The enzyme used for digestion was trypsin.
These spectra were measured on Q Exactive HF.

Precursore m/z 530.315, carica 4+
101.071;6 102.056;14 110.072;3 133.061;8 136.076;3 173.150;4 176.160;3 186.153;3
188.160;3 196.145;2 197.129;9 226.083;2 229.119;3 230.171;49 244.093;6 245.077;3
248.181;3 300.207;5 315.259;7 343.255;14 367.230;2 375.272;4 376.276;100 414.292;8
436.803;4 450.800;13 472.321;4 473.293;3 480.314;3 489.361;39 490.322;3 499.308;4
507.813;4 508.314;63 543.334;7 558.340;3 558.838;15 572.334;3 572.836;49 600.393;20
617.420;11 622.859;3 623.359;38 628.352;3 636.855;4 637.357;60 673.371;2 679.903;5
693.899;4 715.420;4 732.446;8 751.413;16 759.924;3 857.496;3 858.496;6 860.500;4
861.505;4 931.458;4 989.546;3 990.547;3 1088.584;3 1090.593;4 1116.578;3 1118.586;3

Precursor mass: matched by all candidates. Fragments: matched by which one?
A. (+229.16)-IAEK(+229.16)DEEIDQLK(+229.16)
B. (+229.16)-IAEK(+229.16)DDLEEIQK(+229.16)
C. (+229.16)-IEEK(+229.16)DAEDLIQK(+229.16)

Choice A, (+229.16)-IAEK(+229.16)DEEIDQLK(+229.16). Count of matched b and y ions: 13 for A, 8 for B and 6 for C.

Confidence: very strong
Peaks accounted for: 101.071 [imm Q] | 102.056 [imm E] | 229.119 [internal-ID] | 230.171 [whole tag] | 244.093 [internal-DQ] | 245.077 [internal-DE] | 315.259 [a1] | 343.255 [b1] | 376.276 [y1] | 414.292 [b2] | 450.800 [b4(2+)] | 473.293 [internal-K(+229.16)D] | 489.361 [y2] | 499.308 [b5-H2O(2+)] | 508.314 [b5(2+)] | 543.334 [b3] | 572.836 [b6(2+)] | 600.393 [y3-NH3] | 617.420 [y3] | 628.352 [b7-H2O(2+)] | 637.357 [b7(2+)] | 673.371 [internal-AEK(+229.16)D] | 693.899 [b8(2+)] | 715.420 [y4-NH3] | 732.446 [y4] | 751.413 [b9(2+)]